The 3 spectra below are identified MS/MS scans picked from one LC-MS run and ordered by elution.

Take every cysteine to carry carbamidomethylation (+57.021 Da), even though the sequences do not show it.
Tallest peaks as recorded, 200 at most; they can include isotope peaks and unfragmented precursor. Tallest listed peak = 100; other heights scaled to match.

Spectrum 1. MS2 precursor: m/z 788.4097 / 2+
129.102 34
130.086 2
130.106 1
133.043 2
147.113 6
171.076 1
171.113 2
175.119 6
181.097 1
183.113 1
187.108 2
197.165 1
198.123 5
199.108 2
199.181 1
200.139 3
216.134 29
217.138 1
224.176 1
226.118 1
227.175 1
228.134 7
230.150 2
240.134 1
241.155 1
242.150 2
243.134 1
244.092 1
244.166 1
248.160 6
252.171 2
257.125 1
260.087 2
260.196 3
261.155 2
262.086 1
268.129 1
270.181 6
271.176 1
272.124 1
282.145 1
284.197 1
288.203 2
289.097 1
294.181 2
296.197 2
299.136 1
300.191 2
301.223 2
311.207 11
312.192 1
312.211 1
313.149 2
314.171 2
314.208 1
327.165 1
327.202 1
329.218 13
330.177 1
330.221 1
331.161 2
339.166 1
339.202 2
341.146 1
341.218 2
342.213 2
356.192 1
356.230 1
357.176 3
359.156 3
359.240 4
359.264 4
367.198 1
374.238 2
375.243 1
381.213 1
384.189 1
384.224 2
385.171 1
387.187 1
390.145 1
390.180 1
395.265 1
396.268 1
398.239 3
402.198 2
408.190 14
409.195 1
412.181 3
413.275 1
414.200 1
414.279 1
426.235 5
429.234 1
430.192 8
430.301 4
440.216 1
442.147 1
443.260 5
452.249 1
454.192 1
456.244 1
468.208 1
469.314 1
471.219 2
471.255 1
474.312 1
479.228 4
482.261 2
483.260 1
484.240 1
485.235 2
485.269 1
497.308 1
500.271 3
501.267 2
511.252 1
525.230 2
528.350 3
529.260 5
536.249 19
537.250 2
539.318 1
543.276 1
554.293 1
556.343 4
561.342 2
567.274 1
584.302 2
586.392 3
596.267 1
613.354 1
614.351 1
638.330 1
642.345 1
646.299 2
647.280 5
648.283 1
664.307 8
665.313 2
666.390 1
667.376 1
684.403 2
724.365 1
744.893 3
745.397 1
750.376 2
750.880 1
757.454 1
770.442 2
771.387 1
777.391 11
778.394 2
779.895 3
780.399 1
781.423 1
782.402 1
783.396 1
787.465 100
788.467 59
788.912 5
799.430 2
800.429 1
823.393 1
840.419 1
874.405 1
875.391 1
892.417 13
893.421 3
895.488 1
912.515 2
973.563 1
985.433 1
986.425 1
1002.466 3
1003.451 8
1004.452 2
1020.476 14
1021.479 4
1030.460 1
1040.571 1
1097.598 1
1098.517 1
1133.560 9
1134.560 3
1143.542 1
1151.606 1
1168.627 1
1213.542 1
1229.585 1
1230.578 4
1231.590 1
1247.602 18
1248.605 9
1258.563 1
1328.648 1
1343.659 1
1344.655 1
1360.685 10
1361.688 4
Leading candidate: SKINLQDLQGACTK
Confidence: 99%
PTMs: only the fixed ones
Formula: C65H114N20O23S
Backbone bonds with an ion: 13 of 13
Species: Homo sapiens
Residues whose order the peaks leave open: none
Fragment annotation:
* 147.113 = y1
* 248.160 = y2
* 408.190 = y3
* 479.228 = y4
* 536.249 = y5
* 664.307 = y6
* 777.391 = y7
* 892.417 = y8
* 1020.476 = y9
* 1133.560 = y10
* 1247.602 = y11
* 1360.685 = y12
* 744.893 = y13^2
* 216.134 = b2
* 329.218 = b3
* 443.260 = b4
* 556.343 = b5
* 684.403 = b6
* 799.430 = b7
* 912.515 = b8
* 1040.571 = b9
* 1097.598 = b10
* 1168.627 = b11
* 1328.648 = b12
* 129.102 = y1-H2O
* 130.086 = y1-NH3
* 230.150 = y2-H2O
* 390.180 = y3-H2O
* 646.299 = y6-H2O
* 647.280 = y6-NH3
* 874.405 = y8-H2O
* 875.391 = y8-NH3
* 1002.466 = y9-H2O
* 1003.451 = y9-NH3
* 1229.585 = y11-H2O
* 1230.578 = y11-NH3
* 1343.659 = y12-NH3
* 198.123 = b2-H2O
* 199.108 = b2-NH3
* 311.207 = b3-H2O
* 312.192 = b3-NH3
* 426.235 = b4-NH3
* 539.318 = b5-NH3
* 666.390 = b6-H2O
* 667.376 = b6-NH3
* 781.423 = b7-H2O
* 782.402 = b7-NH3
* 895.488 = b8-NH3
* 1151.606 = b11-NH3
* 301.223 = a3
* 528.350 = a5
* 779.895 = prec-NH3^2
* 200.139 = internal IN-CO
* 228.134 = internal IN
* 242.150 = internal LQ
* 244.092 = internal QD
* 257.125 = internal QGA
* 262.086 = internal CT
* 289.097 = internal GAC
* 341.218 = internal INL
* 356.192 = internal NLQ
* 356.230 = internal KIN
* 357.176 = internal LQD
* 390.145 = internal GACT
* 414.200 = internal DLQG
* 469.314 = internal KINL
* 471.219 = internal NLQD
* 485.235 = internal QDLQ
* 133.043 = Imm-C(cam)
* 130.106 = y1-H2O+i
* 217.138 = b2+i
* 312.211 = b3-H2O+i
* 330.221 = b3+i
* 409.195 = y3+i
* 537.250 = y5+i
* 648.283 = y6-NH3+i
* 665.313 = y6+i
* 745.397 = y13^2+i
* 778.394 = y7+i
* 780.399 = prec-NH3^2+i
* 800.429 = b7+i
* 893.421 = y8+i
* 1004.452 = y9-NH3+i
* 1021.479 = y9+i
* 1134.560 = y10+i
* 1231.590 = y11-NH3+i
* 1248.605 = y11+i
* 1344.655 = y12-NH3+i
* 1361.688 = y12+i

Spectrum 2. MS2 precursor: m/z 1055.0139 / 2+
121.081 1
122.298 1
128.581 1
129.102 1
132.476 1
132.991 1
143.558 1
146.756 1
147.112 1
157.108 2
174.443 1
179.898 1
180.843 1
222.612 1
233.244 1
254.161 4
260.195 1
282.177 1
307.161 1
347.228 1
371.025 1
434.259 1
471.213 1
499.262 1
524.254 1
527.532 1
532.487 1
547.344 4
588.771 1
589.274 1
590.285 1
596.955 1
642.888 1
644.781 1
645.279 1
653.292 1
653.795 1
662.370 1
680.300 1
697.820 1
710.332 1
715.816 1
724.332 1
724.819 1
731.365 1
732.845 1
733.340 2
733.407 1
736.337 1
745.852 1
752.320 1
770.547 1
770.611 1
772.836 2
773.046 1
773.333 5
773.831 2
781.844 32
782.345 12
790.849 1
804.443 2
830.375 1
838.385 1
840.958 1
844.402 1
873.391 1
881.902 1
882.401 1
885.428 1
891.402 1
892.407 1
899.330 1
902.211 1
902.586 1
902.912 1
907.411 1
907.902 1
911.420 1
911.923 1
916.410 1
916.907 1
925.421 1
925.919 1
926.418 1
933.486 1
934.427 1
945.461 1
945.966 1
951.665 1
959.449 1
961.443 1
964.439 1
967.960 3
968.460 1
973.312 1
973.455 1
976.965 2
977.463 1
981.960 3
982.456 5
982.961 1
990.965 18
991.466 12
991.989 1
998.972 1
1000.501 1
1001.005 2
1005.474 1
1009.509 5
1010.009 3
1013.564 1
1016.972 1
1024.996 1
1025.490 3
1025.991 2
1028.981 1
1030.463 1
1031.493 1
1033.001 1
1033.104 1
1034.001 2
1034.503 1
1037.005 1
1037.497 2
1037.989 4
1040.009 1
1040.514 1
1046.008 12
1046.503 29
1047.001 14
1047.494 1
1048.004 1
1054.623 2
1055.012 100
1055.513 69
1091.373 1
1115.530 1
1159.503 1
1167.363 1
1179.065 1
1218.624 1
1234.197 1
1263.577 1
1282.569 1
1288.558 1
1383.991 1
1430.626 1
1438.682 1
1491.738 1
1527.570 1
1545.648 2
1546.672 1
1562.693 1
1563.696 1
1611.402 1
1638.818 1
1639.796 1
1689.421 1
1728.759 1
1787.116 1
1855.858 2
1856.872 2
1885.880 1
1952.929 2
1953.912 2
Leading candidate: RPGCFLCREEAADLSSLK
Confidence: 99%
PTMs: only the fixed ones
Formula: C88H145N27O29S2
Backbone bonds with an ion: 15 of 17
Species: Homo sapiens
Residues whose order the peaks leave open: G3-C4, R8-E9
Fragment annotation:
* 147.112 = y1
* 260.195 = y2
* 347.228 = y3
* 434.259 = y4
* 547.344 = y5
* 662.370 = y6
* 733.407 = y7
* 804.443 = y8
* 933.486 = y9
* 1218.624 = y11
* 1491.738 = y13
* 1638.818 = y14
* 1855.858 = y16
* 1952.929 = y17
* 976.965 = y17^2
* 254.161 = b2
* 471.213 = b4
* 731.365 = b6
* 891.402 = b7
* 588.771 = b9^2
* 653.292 = b10^2
* 724.332 = b12^2
* 1562.693 = b13
* 781.844 = b13^2
* 838.385 = b14^2
* 881.902 = b15^2
* 925.421 = b16^2
* 981.960 = b17^2
* 129.102 = y1-H2O
* 967.960 = y17-H2O^2
* 873.391 = b7-H2O
* 1030.463 = b8-NH3
* 1159.503 = b9-NH3
* 1288.558 = b10-NH3
* 644.781 = b10-NH3^2
* 680.300 = b11-NH3^2
* 1430.626 = b12-NH3
* 715.816 = b12-NH3^2
* 1545.648 = b13-NH3
* 772.836 = b13-H2O^2
* 773.333 = b13-NH3^2
* 916.410 = b16-H2O^2
* 916.907 = b16-NH3^2
* 973.455 = b17-NH3^2
* 1046.008 = prec-H2O^2
* 1046.503 = prec-NH3^2
* 1055.012 = prec^2
* 589.274 = b9^2+i
* 645.279 = b10-NH3^2+i
* 653.795 = b10^2+i
* 773.831 = b13-NH3^2+i
* 782.345 = b13^2+i
* 882.401 = b15^2+i
* 892.407 = b7+i
* 925.919 = b16^2+i
* 926.418 = b16^2+2i
* 968.460 = y17-H2O^2+i
* 977.463 = y17^2+i
* 982.456 = b17^2+i
* 982.961 = b17^2+2i
* 1047.001 = prec-NH3^2+i
* 1047.494 = prec-NH3^2+2i
* 1048.004 = prec-NH3^2+3i
* 1055.513 = prec^2+i
* 1563.696 = b13+i
* 1856.872 = y16+i

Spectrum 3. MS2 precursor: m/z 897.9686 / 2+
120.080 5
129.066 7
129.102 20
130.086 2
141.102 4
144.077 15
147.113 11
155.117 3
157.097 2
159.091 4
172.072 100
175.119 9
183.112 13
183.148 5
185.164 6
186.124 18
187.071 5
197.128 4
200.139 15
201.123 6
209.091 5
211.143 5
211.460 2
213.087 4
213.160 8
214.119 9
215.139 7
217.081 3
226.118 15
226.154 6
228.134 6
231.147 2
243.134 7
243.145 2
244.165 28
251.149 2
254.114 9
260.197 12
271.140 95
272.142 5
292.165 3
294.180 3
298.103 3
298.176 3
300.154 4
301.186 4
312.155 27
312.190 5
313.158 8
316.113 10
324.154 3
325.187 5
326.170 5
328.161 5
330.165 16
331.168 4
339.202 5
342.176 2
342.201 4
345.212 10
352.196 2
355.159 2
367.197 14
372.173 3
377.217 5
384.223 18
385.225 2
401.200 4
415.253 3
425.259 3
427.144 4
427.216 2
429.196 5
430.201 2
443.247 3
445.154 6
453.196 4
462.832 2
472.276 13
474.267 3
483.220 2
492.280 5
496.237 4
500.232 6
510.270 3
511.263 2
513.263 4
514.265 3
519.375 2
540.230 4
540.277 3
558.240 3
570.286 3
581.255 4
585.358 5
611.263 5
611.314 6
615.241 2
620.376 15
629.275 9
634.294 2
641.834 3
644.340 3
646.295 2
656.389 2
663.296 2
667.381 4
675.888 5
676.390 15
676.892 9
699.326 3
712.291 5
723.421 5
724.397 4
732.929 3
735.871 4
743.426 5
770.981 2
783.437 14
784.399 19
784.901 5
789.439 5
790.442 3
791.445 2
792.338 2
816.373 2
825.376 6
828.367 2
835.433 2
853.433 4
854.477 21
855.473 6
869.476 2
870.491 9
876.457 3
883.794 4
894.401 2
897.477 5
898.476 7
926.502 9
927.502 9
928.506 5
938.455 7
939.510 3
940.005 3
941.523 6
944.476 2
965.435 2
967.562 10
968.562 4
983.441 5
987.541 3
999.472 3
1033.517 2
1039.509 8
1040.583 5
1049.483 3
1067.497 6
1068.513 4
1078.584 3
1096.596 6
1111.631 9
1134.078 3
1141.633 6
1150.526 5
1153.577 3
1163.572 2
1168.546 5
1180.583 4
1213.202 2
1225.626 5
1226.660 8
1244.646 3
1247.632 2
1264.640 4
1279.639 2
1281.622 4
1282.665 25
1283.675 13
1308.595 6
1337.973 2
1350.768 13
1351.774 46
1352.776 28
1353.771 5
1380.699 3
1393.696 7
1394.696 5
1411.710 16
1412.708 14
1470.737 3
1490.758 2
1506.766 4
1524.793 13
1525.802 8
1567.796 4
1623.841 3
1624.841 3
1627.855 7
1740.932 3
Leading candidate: (+43.01)-QVLEGEEIAYKFTPK
Confidence: 99%
PTMs: carbamylation on the N-terminus
Formula: C82H127N19O26
Backbone bonds with an ion: 14 of 14
Species: Homo sapiens
Residues whose order the peaks leave open: none
Fragment annotation:
* 147.113 = y1
* 244.165 = y2
* 345.212 = y3
* 492.280 = y4
* 620.376 = y5
* 783.437 = y6
* 854.477 = y7
* 967.562 = y8
* 1096.596 = y9
* 1282.665 = y11
* 641.834 = y11^2
* 1411.710 = y12
* 1524.793 = y13
* 172.072 = b1
* 271.140 = b2
* 384.223 = b3
* 513.263 = b4
* 570.286 = b5
* 699.326 = b6
* 828.367 = b7
* 129.102 = y1-H2O
* 130.086 = y1-NH3
* 226.154 = y2-H2O
* 474.267 = y4-H2O
* 1078.584 = y9-H2O
* 1393.696 = y12-H2O
* 254.114 = b2-NH3
* 367.197 = b3-NH3
* 496.237 = b4-NH3
* 144.077 = a1
* 243.145 = a2
* 185.164 = internal VL-CO
* 187.071 = internal EG
* 213.160 = internal VL
* 215.139 = internal LE-CO
* 243.134 = internal LE
* 292.165 = internal YK
* 298.103 = internal EGE-H2O
* 300.154 = internal LEG
* 316.113 = internal EGE
* 342.201 = internal VLE
* 372.173 = internal EEI
* 377.217 = internal KFT
* 429.196 = internal LEGE
* 445.154 = internal EGEE
* 510.270 = internal AYKF
* 540.277 = internal YKFT
* 120.080 = Imm-F
* 272.142 = b2+i
* 385.225 = b3+i
* 430.201 = internal LEGE+i
* 514.265 = b4+i
* 855.473 = y7+i
* 968.562 = y8+i
* 1283.675 = y11+i
* 1394.696 = y12-H2O+i
* 1412.708 = y12+i
* 1525.802 = y13+i

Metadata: Origin (species): Homo sapiens. Sample details: clinical group: histologically normal; time: fetal; material: testis; extract: basic reversed-phase peptide fractionation; method: basic reversed-phase fractionation, LTQ Orbitrap Elite; fraction: 02. Proteolytic enzyme: trypsin. Fragmentation was carried out by HCD.